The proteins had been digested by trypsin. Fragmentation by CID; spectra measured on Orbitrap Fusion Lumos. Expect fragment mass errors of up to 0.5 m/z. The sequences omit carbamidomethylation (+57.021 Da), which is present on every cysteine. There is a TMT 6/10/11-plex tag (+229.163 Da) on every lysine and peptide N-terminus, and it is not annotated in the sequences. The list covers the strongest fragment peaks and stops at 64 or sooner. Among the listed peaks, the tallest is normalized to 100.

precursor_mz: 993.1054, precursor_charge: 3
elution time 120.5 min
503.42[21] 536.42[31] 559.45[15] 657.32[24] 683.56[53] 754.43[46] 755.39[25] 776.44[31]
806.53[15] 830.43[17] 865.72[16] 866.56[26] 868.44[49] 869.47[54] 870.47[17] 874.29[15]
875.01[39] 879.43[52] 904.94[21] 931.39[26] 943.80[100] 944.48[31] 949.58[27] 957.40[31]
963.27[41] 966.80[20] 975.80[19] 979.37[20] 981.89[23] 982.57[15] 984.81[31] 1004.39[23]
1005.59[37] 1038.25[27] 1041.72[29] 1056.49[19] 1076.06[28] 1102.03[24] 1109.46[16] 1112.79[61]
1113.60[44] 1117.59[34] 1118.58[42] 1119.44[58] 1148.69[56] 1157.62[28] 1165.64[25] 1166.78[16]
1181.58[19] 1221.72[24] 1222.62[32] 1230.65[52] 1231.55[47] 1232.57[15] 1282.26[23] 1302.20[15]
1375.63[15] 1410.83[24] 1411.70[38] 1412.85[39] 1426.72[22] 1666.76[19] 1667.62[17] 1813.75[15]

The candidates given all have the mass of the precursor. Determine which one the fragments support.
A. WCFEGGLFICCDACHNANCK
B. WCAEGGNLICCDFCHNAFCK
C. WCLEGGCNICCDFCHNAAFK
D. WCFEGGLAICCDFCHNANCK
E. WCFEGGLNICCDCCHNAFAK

The answer is B, WCAEGGNLICCDFCHNAFCK.

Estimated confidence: high, 99%
Peaks accounted for:
y2: 536.42
y3: 683.56
y4: 754.43
y5: 868.44
y6: 1005.59
y6 2+: 503.42
y7: 1165.64
y11 2+: 874.29
y12 2+: 931.39
b4: 776.44
b7: 1004.39
b8: 1117.59
b8 2+: 559.45
b9: 1230.65
b16 2+: 1112.79
b18 2+: 1221.72
y4 isotope: 755.39
y7 isotope: 1166.78
b9 isotope: 1231.55